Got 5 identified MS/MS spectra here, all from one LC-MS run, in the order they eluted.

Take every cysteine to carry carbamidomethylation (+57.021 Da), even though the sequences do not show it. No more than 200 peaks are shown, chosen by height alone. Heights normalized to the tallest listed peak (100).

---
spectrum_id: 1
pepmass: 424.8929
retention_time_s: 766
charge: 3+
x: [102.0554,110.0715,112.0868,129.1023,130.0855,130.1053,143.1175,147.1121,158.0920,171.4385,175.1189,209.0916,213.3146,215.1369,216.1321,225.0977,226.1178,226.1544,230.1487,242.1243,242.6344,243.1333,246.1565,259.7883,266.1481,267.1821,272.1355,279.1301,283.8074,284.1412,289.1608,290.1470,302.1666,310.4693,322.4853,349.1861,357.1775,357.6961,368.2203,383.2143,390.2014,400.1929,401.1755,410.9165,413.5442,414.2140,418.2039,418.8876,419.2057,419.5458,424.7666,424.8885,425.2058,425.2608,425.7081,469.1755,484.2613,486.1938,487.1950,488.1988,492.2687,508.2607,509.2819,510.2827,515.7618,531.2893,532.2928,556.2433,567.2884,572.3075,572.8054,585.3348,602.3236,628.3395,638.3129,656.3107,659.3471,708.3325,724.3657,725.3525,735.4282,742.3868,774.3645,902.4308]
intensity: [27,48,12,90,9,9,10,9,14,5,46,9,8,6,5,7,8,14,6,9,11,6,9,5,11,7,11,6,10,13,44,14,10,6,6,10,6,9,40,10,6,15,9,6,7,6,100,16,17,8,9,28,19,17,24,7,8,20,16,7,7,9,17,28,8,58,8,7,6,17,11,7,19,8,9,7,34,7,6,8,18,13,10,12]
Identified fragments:
175.1189: y1
289.1608: y2
418.2039: y3
531.2893: y4
266.1481: y4 2+
602.3236: y5
659.3471: y6
774.3645: y7
902.4308: y8
515.7618: y9 2+
742.3868: b7
158.0920: y1-NH3
272.1355: y2-NH3
400.1929: y3-H2O
401.1755: y3-NH3
226.1178: b2-NH3
724.3657: b7-H2O
725.3525: b7-NH3
418.8876: prec-H2O 3+
215.1369: IE-CO internal
243.1333: IE internal
357.1775: IEN internal
102.0554: immonium E
112.0868: immonium R-NH3
419.2057: y3 13C
532.2928: y4 13C
Matches:
1) NKKQDGAIENR | 98%

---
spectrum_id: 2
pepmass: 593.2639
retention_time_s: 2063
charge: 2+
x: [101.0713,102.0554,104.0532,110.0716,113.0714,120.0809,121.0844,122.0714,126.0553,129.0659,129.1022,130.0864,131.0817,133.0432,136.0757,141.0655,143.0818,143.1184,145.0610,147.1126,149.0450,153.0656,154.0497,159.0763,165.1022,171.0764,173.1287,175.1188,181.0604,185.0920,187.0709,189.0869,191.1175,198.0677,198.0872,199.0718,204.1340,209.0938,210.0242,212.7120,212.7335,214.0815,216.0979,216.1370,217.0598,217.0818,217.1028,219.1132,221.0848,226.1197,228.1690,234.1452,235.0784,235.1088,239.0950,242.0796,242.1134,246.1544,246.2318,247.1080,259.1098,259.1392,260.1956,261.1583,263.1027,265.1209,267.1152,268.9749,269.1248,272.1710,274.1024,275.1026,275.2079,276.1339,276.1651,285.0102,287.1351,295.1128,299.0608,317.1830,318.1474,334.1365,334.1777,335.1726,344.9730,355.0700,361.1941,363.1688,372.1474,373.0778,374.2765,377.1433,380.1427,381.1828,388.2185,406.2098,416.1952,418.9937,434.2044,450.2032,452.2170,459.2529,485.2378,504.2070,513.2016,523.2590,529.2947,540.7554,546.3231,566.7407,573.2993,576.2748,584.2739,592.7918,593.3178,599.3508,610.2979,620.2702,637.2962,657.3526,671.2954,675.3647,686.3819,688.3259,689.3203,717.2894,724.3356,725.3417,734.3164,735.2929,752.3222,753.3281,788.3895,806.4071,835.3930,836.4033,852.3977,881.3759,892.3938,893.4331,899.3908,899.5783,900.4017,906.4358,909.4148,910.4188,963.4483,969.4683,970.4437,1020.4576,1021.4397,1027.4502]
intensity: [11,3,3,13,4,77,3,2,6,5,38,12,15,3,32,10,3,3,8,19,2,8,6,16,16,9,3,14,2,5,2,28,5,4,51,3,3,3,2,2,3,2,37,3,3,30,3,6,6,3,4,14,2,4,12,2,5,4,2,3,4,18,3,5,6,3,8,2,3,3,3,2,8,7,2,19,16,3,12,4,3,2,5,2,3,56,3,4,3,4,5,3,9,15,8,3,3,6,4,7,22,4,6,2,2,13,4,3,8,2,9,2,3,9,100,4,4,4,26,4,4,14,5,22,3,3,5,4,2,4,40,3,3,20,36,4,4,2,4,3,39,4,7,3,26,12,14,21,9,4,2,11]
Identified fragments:
147.1126: y1
234.1452: y2
381.1828: y3
452.2170: y4
523.2590: y5
637.2962: y6
752.3222: y7
899.3908: y8
450.2032: y8 2+
1027.4502: y10
159.0763: b2
216.0979: b3
287.1351: b4
434.2044: b5
734.3164: b8
129.1022: y1-H2O
130.0864: y1-NH3
216.1370: y2-H2O
317.1830: y3-CH4SO
363.1688: y3-H2O
388.2185: y4-CH4SO
459.2529: y5-CH4SO
573.2993: y6-CH4SO
620.2702: y6-NH3
688.3259: y7-CH4SO
735.2929: y7-NH3
835.3930: y8-CH4SO
881.3759: y8-H2O
906.4358: y9-CH4SO
963.4483: y10-CH4SO
141.0655: b2-H2O
198.0872: b3-H2O
269.1248: b4-H2O
416.1952: b5-H2O
717.2894: b8-NH3
131.0817: a2
259.1392: a4
406.2098: a5
276.1339: GAF internal
377.1433: FDN internal
104.0532: immonium M
120.0809: immonium F
121.0844: immonium F 13C
753.3281: y7 13C
836.4033: y8-CH4SO 13C
900.4017: y8 13C
Matches:
1) ASGAFDNAAM[+15.9949]SK | 99%

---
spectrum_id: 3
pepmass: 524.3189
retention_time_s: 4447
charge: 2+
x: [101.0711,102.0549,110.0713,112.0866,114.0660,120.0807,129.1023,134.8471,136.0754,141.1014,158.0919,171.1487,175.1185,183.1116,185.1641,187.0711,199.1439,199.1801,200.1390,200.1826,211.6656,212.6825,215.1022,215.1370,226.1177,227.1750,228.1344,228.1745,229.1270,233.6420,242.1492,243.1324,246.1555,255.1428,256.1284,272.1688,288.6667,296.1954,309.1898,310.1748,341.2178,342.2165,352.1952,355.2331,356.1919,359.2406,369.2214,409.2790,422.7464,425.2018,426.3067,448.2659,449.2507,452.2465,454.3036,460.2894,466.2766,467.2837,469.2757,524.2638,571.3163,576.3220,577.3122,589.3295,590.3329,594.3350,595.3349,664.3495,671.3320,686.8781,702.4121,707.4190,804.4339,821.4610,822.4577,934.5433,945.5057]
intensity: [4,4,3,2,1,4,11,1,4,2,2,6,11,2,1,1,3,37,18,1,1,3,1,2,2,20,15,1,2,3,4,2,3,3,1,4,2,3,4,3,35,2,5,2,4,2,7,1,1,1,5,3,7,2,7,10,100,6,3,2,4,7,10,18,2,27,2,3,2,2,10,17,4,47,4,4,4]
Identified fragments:
175.1185: y1
272.1688: y2
369.2214: y3
466.2766: y4
233.6420: y4 2+
594.3350: y5
707.4190: y6
821.4610: y7
934.5433: y8
227.1750: b2
341.2178: b3
454.3036: b4
158.0919: y1-NH3
255.1428: y2-NH3
352.1952: y3-NH3
448.2659: y4-H2O
449.2507: y4-NH3
577.3122: y5-NH3
804.4339: y7-NH3
199.1801: a2
426.3067: a4
200.1390: LN-CO internal
226.1177: QP internal
228.1344: LN internal
242.1492: IQ internal
356.1919: NIQ internal
469.2757: LNIQ internal
101.0711: immonium Q
112.0866: immonium R-NH3
200.1826: a2 13C
467.2837: y4 13C
595.3349: y5 13C
822.4577: y7 13C
Matches:
1) LLNIQPPPR | 99%
Likely co-fragmented peptide: VVKLENGEIETIAR, charge 3, m/z 524.30; its peaks: b2 199.1439, y2 246.1555, y3 359.2406, y4 460.2894, y5 589.3295, y6 702.4121

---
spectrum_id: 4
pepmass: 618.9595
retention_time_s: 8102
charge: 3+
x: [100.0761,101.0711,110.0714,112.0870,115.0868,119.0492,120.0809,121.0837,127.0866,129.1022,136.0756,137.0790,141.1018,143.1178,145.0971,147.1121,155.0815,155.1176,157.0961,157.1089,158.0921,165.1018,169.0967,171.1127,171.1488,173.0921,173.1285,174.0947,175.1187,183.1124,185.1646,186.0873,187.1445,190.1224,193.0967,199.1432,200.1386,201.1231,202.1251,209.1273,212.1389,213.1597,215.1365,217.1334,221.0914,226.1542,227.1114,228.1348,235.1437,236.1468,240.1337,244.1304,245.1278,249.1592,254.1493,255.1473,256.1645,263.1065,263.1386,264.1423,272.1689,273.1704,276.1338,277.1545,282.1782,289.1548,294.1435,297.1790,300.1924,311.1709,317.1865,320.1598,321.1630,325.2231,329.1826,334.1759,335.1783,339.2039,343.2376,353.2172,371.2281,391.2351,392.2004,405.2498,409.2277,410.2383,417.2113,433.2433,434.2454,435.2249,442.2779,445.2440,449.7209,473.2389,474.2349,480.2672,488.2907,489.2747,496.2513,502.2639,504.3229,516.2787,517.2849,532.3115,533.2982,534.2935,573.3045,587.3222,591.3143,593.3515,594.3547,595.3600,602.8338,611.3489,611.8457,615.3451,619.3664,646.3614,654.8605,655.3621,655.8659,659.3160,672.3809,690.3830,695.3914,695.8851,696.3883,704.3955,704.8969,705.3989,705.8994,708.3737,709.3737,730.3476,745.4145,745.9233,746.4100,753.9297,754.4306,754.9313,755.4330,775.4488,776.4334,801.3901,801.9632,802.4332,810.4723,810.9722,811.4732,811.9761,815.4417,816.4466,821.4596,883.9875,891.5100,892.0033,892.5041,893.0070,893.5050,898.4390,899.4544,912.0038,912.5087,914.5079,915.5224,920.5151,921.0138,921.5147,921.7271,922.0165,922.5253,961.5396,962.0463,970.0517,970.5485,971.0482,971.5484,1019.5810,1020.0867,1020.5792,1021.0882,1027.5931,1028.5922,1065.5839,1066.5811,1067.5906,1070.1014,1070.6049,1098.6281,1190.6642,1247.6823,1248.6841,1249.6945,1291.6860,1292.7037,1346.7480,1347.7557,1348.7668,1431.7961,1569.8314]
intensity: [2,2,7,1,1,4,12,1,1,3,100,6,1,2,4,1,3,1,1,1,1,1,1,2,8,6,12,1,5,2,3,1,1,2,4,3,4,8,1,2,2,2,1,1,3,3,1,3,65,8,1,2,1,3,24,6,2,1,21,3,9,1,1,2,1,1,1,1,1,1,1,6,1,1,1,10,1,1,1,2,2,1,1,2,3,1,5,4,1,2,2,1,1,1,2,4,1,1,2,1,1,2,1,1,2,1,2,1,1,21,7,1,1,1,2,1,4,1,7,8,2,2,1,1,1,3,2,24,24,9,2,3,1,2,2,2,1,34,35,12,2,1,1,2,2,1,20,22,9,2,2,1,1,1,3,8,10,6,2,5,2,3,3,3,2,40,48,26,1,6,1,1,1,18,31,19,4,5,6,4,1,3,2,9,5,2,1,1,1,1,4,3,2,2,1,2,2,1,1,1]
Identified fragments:
175.1187: y1
496.2513: y4
659.3160: y5
730.3476: y6
801.3901: y7
898.4390: y8
449.7209: y8 2+
228.1348: b2
157.1089: y1-H2O
158.0921: y1-NH3
245.1278: y2-NH3
200.1386: a2
101.0711: immonium Q
112.0870: immonium R-NH3
120.0809: immonium F
136.0756: immonium Y
121.0837: immonium F 13C
137.0790: immonium Y 13C
Matches:
1) NLFQFCFPAAYYASR | 98%

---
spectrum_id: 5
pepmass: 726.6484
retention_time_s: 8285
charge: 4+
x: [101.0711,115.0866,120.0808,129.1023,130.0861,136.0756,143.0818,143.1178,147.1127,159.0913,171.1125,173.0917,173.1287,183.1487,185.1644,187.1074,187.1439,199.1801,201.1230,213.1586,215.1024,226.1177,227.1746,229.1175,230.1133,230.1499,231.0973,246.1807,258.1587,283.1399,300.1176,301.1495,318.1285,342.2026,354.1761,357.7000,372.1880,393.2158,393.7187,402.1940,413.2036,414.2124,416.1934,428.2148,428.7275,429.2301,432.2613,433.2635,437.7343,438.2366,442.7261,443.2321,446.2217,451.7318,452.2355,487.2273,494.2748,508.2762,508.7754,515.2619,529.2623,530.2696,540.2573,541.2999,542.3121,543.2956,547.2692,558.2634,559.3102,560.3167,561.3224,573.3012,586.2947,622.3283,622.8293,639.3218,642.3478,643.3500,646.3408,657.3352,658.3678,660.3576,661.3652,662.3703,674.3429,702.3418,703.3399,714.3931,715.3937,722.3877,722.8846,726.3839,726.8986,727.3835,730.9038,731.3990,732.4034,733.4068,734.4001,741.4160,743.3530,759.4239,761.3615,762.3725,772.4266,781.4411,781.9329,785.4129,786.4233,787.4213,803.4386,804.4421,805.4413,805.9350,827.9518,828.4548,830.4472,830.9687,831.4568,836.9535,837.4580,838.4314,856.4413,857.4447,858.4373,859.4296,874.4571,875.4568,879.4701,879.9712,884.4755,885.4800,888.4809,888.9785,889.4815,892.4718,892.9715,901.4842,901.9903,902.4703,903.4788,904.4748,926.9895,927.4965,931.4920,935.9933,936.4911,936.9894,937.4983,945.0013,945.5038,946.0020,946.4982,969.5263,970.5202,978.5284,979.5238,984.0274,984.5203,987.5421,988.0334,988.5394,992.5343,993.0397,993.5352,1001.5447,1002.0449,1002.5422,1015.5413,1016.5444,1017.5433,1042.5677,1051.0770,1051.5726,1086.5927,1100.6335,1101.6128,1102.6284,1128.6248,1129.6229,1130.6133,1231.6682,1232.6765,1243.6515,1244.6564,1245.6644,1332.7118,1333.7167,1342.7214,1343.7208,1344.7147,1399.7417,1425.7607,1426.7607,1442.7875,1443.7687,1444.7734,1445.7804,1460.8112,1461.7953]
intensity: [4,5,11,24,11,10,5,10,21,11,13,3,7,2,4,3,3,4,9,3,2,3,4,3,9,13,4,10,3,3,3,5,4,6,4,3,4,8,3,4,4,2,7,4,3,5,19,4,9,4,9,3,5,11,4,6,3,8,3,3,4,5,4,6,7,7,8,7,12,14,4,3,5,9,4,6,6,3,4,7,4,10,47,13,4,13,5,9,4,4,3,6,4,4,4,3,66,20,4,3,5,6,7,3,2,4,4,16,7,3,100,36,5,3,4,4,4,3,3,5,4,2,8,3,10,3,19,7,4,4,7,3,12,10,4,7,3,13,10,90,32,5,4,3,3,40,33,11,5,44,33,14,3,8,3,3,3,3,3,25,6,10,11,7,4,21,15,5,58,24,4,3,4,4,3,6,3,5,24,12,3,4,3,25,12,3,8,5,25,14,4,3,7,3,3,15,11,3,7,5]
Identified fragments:
147.1127: y1
246.1807: y2
432.2613: y3
560.3167: y4
661.3652: y5
732.4034: y6
803.4386: y7
1102.6284: y10
1231.6682: y11
1332.7118: y12
1460.8112: y13
730.9038: y13 2+
781.4411: y14 2+
830.9687: y15 2+
888.4809: y16 2+
1101.6128: y20 2+
573.3012: b5
702.3418: b6
402.1940: b7 2+
902.4703: b8
451.7318: b8 2+
1015.5413: b9
508.2762: b9 2+
1128.6248: b10
1243.6515: b11
622.3283: b11 2+
1342.7214: b12
1443.7687: b13
722.3877: b13 2+
836.9535: b15 2+
901.4842: b16 2+
945.0013: b17 2+
1001.5447: b18 2+
1051.0770: b19 2+
1086.5927: b20 2+
129.1023: y1-H2O
130.0861: y1-NH3
542.3121: y4-H2O
543.2956: y4-NH3
714.3931: y6-H2O
357.7000: y6-H2O 2+
393.2158: y7-H2O 2+
1442.7875: y13-H2O
772.4266: y14-H2O 2+
879.4701: y16-H2O 2+
442.7261: b8-H2O 2+
1425.7607: b13-H2O
827.9518: b15-H2O 2+
892.4718: b16-H2O 2+
935.9933: b17-H2O 2+
992.5343: b18-H2O 2+
1042.5677: b19-NH3 2+
674.3429: a6
874.4571: a8
987.5421: a9
1100.6335: a10
115.0866: AA-CO internal
143.0818: AA internal
143.1178: VA-CO internal
171.1125: VA internal
173.0917: AT internal
173.1287: TV-CO internal
185.1644: VI-CO internal
187.1074: DV-CO internal
199.1801: IL-CO internal
201.1230: TV internal
213.1586: VI internal
215.1024: DV internal
227.1746: IL internal
229.1175: LD internal
230.1133: TQ internal
230.1499: TK internal
231.0973: ET internal
283.1399: ATQ-H2O internal
300.1176: TES-H2O internal
301.1495: ATQ internal
318.1285: TES internal
342.2026: ILD internal
372.1880: AATQ internal
414.2124: QWV internal
416.1934: TQW internal
446.2217: KTES internal
487.2273: ATQW internal
515.2619: TQWV internal
101.0711: immonium Q
159.0913: immonium W
393.7187: y7-H2O 2+ 13C
433.2635: y3 13C
443.2321: b8-H2O 2+ 13C
452.2355: b8 2+ 13C
508.7754: b9 2+ 13C
561.3224: y4 13C
622.8293: b11 2+ 13C
662.3703: y5 13C
703.3399: b6 13C
715.3937: y6-H2O 13C
722.8846: b13 2+ 13C
731.3990: y13 2+ 13C
733.4068: y6 13C
804.4421: y7 13C
805.4413: y7 13C2
828.4548: b15-H2O 2+ 13C
837.4580: b15 2+ 13C
875.4568: a8 13C
879.9712: y16-H2O 2+ 13C
888.9785: y16 2+ 13C
889.4815: y16 2+ 13C2
892.9715: b16-H2O 2+ 13C
901.9903: b16 2+ 13C
903.4788: b8 13C
904.4748: b8 13C2
936.4911: b17-H2O 2+ 13C
936.9894: b17-H2O 2+ 13C2
937.4983: b17-H2O 2+ 13C3
945.5038: b17 2+ 13C
946.0020: b17 2+ 13C2
946.4982: b17 2+ 13C3
988.5394: a9 13C
993.0397: b18-H2O 2+ 13C
993.5352: b18-H2O 2+ 13C2
1002.0449: b18 2+ 13C
1002.5422: b18 2+ 13C2
1016.5444: b9 13C
1017.5433: b9 13C2
1051.5726: b19 2+ 13C
1129.6229: b10 13C
1232.6765: y11 13C
1244.6564: b11 13C
1245.6644: b11 13C2
1333.7167: y12 13C
1343.7208: b12 13C
1344.7147: b12 13C2
1426.7607: b13-H2O 13C
1444.7734: b13 13C
1445.7804: b13 13C2
Matches:
1) TSDRLETVILDVTKTESIVAATQWVK | 99%

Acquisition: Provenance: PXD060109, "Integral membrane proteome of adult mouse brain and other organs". The specimen is from Mus musculus. Conditions of this sample: genotype: wild type; material: intestine; extract: integral membrane fraction (carbonate-extracted); time: adult. Enzymatic digestion was performed using trypsin.